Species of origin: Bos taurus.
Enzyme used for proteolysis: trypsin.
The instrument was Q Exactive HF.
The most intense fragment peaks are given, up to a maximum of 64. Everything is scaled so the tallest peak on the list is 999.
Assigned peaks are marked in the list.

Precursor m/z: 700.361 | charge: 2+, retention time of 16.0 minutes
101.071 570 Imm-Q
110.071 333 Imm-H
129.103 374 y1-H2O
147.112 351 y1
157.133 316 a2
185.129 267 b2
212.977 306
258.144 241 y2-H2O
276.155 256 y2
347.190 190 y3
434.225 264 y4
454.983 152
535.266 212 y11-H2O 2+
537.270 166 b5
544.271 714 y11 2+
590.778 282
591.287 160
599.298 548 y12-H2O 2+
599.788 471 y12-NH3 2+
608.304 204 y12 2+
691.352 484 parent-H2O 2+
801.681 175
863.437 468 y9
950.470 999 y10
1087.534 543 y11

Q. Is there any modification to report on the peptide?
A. None.

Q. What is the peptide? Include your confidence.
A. ALQHSGTSALSAEK
Certainty: high, 99%

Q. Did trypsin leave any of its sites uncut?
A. Missed sites: 0.

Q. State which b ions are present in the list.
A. b2 and b5.